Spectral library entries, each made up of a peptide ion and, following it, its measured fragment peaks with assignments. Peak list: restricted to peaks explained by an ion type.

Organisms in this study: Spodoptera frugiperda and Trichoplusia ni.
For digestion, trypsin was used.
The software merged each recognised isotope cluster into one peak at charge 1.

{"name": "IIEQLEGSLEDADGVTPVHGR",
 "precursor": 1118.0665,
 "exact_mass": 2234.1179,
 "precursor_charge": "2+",
 "data": [
  {"mz": 110.072, "intensity": 4, "ion": "immonium H"},
  {"mz": 175.119, "intensity": 10, "ion": "y1"},
  {"mz": 197.128, "intensity": 5, "ion": "internal PV"},
  {"mz": 199.180, "intensity": 45, "ion": "a2"},
  {"mz": 214.155, "intensity": 5, "ion": "internal QL-28"},
  {"mz": 225.123, "intensity": 4, "ion": "internal IE-18"},
  {"mz": 227.175, "intensity": 37, "ion": "b2"},
  {"mz": 232.140, "intensity": 31, "ion": "y2"},
  {"mz": 240.098, "intensity": 18, "ion": "internal EQ-18"},
  {"mz": 242.150, "intensity": 9, "ion": "internal QL"},
  {"mz": 243.134, "intensity": 18, "ion": "internal IE"},
  {"mz": 258.109, "intensity": 33, "ion": "internal EQ"},
  {"mz": 300.154, "intensity": 4, "ion": "internal LEG"},
  {"mz": 352.171, "intensity": 4, "ion": "y3-17"},
  {"mz": 353.182, "intensity": 16, "ion": "internal IEQ-18"},
  {"mz": 356.217, "intensity": 20, "ion": "b3"},
  {"mz": 369.201, "intensity": 28, "ion": "y3"},
  {"mz": 371.193, "intensity": 37, "ion": "internal IEQ"},
  {"mz": 456.282, "intensity": 5, "ion": "a4"},
  {"mz": 484.276, "intensity": 32, "ion": "b4"},
  {"mz": 548.294, "intensity": 7, "ion": "y5-17"},
  {"mz": 565.320, "intensity": 79, "ion": "y5"},
  {"mz": 569.368, "intensity": 5, "ion": "a5"},
  {"mz": 580.339, "intensity": 3, "ion": "b5-17"},
  {"mz": 597.361, "intensity": 11, "ion": "b5"},
  {"mz": 666.369, "intensity": 40, "ion": "y6"},
  {"mz": 726.408, "intensity": 4, "ion": "b6"},
  {"mz": 765.438, "intensity": 4, "ion": "y7"},
  {"mz": 805.427, "intensity": 5, "ion": "y8-17"},
  {"mz": 822.457, "intensity": 100, "ion": "y8"},
  {"mz": 852.445, "intensity": 6, "ion": "b8-18"},
  {"mz": 937.484, "intensity": 18, "ion": "y9"},
  {"mz": 1008.521, "intensity": 48, "ion": "y10"},
  {"mz": 1123.548, "intensity": 34, "ion": "y11"},
  {"mz": 1234.582, "intensity": 7, "ion": "y12-18"},
  {"mz": 1252.591, "intensity": 36, "ion": "y12"},
  {"mz": 1365.675, "intensity": 27, "ion": "y13"},
  {"mz": 1452.712, "intensity": 20, "ion": "y14"},
  {"mz": 1492.707, "intensity": 6, "ion": "y15-17"},
  {"mz": 1509.729, "intensity": 64, "ion": "y15"},
  {"mz": 1621.759, "intensity": 8, "ion": "y16-17"},
  {"mz": 1638.771, "intensity": 37, "ion": "y16"},
  {"mz": 1751.859, "intensity": 20, "ion": "y17"},
  {"mz": 1861.894, "intensity": 4, "ion": "y18-18"},
  {"mz": 2235.127, "intensity": 14, "ion": "p"}
]}
Confidence in the match: firm

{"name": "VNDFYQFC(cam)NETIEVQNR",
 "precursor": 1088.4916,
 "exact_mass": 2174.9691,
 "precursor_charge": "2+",
 "data": [
  {"mz": 120.081, "intensity": 46, "ion": "immonium F"},
  {"mz": 136.076, "intensity": 44, "ion": "immonium Y"},
  {"mz": 175.119, "intensity": 29, "ion": "y1"},
  {"mz": 214.119, "intensity": 24, "ion": "b2"},
  {"mz": 230.077, "intensity": 21, "ion": "internal ND"},
  {"mz": 235.109, "intensity": 8, "ion": "internal DF-28"},
  {"mz": 263.103, "intensity": 14, "ion": "internal DF"},
  {"mz": 272.136, "intensity": 10, "ion": "y2-17"},
  {"mz": 289.162, "intensity": 24, "ion": "y2"},
  {"mz": 292.129, "intensity": 25, "ion": "internal YQ"},
  {"mz": 311.139, "intensity": 13, "ion": "b3-18"},
  {"mz": 312.116, "intensity": 10, "ion": "b3-17"},
  {"mz": 329.145, "intensity": 98, "ion": "b3"},
  {"mz": 377.146, "intensity": 45, "ion": "internal NDF"},
  {"mz": 400.193, "intensity": 11, "ion": "y3-17"},
  {"mz": 417.221, "intensity": 54, "ion": "y3"},
  {"mz": 426.166, "intensity": 9, "ion": "internal DFY"},
  {"mz": 439.197, "intensity": 12, "ion": "internal FYQ"},
  {"mz": 448.222, "intensity": 20, "ion": "a4"},
  {"mz": 459.191, "intensity": 7, "ion": "b4-17"},
  {"mz": 476.215, "intensity": 14, "ion": "b4"},
  {"mz": 516.289, "intensity": 57, "ion": "y4"},
  {"mz": 540.211, "intensity": 15, "ion": "internal NDFY"},
  {"mz": 639.275, "intensity": 7, "ion": "b5"},
  {"mz": 645.333, "intensity": 62, "ion": "y5"},
  {"mz": 758.419, "intensity": 25, "ion": "y6"},
  {"mz": 859.464, "intensity": 42, "ion": "y7"},
  {"mz": 970.499, "intensity": 6, "ion": "y8-18"},
  {"mz": 988.513, "intensity": 18, "ion": "y8"},
  {"mz": 1102.548, "intensity": 46, "ion": "y9"},
  {"mz": 1245.555, "intensity": 12, "ion": "y10-17"},
  {"mz": 1262.579, "intensity": 81, "ion": "y10"},
  {"mz": 1392.629, "intensity": 10, "ion": "y11-17"},
  {"mz": 1409.647, "intensity": 100, "ion": "y11"},
  {"mz": 1520.682, "intensity": 27, "ion": "y12-17"},
  {"mz": 1537.705, "intensity": 46, "ion": "y12"},
  {"mz": 1700.773, "intensity": 30, "ion": "y13"}
]}
Confidence in the match: firm

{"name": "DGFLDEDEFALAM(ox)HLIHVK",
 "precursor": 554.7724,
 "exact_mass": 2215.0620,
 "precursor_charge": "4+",
 "data": [
  {"mz": 110.072, "intensity": 8, "ion": "immonium H"},
  {"mz": 120.081, "intensity": 100, "ion": "immonium F"},
  {"mz": 129.102, "intensity": 6, "ion": "y1-18"},
  {"mz": 130.086, "intensity": 4, "ion": "y1-17"},
  {"mz": 145.061, "intensity": 3, "ion": "a2"},
  {"mz": 147.113, "intensity": 9, "ion": "y1"},
  {"mz": 157.134, "intensity": 9, "ion": "internal AL-28"},
  {"mz": 173.055, "intensity": 3, "ion": "b2"},
  {"mz": 185.129, "intensity": 5, "ion": "internal AL"},
  {"mz": 191.118, "intensity": 4, "ion": "internal FA-28"},
  {"mz": 201.124, "intensity": 3, "ion": "internal LD-28"},
  {"mz": 217.082, "intensity": 7, "ion": "internal DE-28"},
  {"mz": 219.113, "intensity": 4, "ion": "internal FA"},
  {"mz": 229.118, "intensity": 4, "ion": "internal LD"},
  {"mz": 237.135, "intensity": 4, "ion": "internal HV"},
  {"mz": 245.077, "intensity": 12, "ion": "internal DE"},
  {"mz": 246.181, "intensity": 7, "ion": "y2"},
  {"mz": 251.151, "intensity": 3, "ion": "internal HL"},
  {"mz": 256.166, "intensity": 2, "ion": "internal ALA"},
  {"mz": 320.124, "intensity": 17, "ion": "b3"},
  {"mz": 360.104, "intensity": 3, "ion": "internal DED"},
  {"mz": 383.240, "intensity": 9, "ion": "y3"},
  {"mz": 433.207, "intensity": 2, "ion": "b4"},
  {"mz": 473.187, "intensity": 3, "ion": "internal LDED"},
  {"mz": 496.329, "intensity": 8, "ion": "y4"},
  {"mz": 609.409, "intensity": 5, "ion": "y5"},
  {"mz": 746.469, "intensity": 12, "ion": "y6"},
  {"mz": 829.507, "intensity": 7, "ion": "y7-64"},
  {"mz": 893.505, "intensity": 5, "ion": "y7"},
  {"mz": 900.544, "intensity": 10, "ion": "y8-64"},
  {"mz": 964.541, "intensity": 11, "ion": "y8"},
  {"mz": 1013.629, "intensity": 6, "ion": "y9-64"},
  {"mz": 1077.627, "intensity": 11, "ion": "y9"},
  {"mz": 1084.661, "intensity": 7, "ion": "y10-64"},
  {"mz": 1148.661, "intensity": 11, "ion": "y10"},
  {"mz": 1231.740, "intensity": 2, "ion": "y11-64"},
  {"mz": 1295.737, "intensity": 4, "ion": "y11"}
]}
Confidence in the match: firm

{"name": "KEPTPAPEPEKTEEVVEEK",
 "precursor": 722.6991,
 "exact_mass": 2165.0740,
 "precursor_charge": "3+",
 "data": [
  {"mz": 129.102, "intensity": 100, "ion": "y1-18"},
  {"mz": 130.086, "intensity": 7, "ion": "y1-17"},
  {"mz": 147.113, "intensity": 15, "ion": "y1"},
  {"mz": 169.097, "intensity": 10, "ion": "b3-18^2"},
  {"mz": 171.113, "intensity": 17, "ion": "internal PT-28"},
  {"mz": 181.097, "intensity": 4, "ion": "internal PT-18"},
  {"mz": 199.108, "intensity": 26, "ion": "internal PT"},
  {"mz": 227.103, "intensity": 21, "ion": "internal EP"},
  {"mz": 229.118, "intensity": 3, "ion": "internal EV"},
  {"mz": 240.134, "intensity": 37, "ion": "b2-18"},
  {"mz": 241.118, "intensity": 3, "ion": "b2-17"},
  {"mz": 258.145, "intensity": 24, "ion": "b2"},
  {"mz": 270.146, "intensity": 2, "ion": "internal TPA"},
  {"mz": 276.155, "intensity": 13, "ion": "y2"},
  {"mz": 355.198, "intensity": 6, "ion": "b3"},
  {"mz": 367.198, "intensity": 9, "ion": "internal PTPA"},
  {"mz": 387.187, "intensity": 11, "ion": "y3-18"},
  {"mz": 395.193, "intensity": 8, "ion": "internal PAPE"},
  {"mz": 405.199, "intensity": 9, "ion": "y3"},
  {"mz": 438.239, "intensity": 2, "ion": "b4-18"},
  {"mz": 456.246, "intensity": 5, "ion": "b4"},
  {"mz": 504.267, "intensity": 7, "ion": "y4"},
  {"mz": 593.297, "intensity": 3, "ion": "internal PTPAPE"},
  {"mz": 603.338, "intensity": 3, "ion": "y5"},
  {"mz": 624.336, "intensity": 8, "ion": "b6"},
  {"mz": 714.342, "intensity": 4, "ion": "y12-18^2"},
  {"mz": 732.379, "intensity": 4, "ion": "y6"},
  {"mz": 850.427, "intensity": 6, "ion": "b8"},
  {"mz": 861.422, "intensity": 6, "ion": "y7"},
  {"mz": 962.467, "intensity": 14, "ion": "y8"},
  {"mz": 1090.568, "intensity": 12, "ion": "y9"},
  {"mz": 1298.648, "intensity": 4, "ion": "y11-18"},
  {"mz": 1316.656, "intensity": 66, "ion": "y11"},
  {"mz": 1542.752, "intensity": 55, "ion": "y13"},
  {"mz": 1613.792, "intensity": 10, "ion": "y14"},
  {"mz": 1662.834, "intensity": 3, "ion": "b15"},
  {"mz": 1692.835, "intensity": 4, "ion": "y15-18"},
  {"mz": 1710.841, "intensity": 50, "ion": "y15"},
  {"mz": 1811.896, "intensity": 7, "ion": "y16"},
  {"mz": 1908.939, "intensity": 12, "ion": "y17"}
]}
Confidence in the match: firm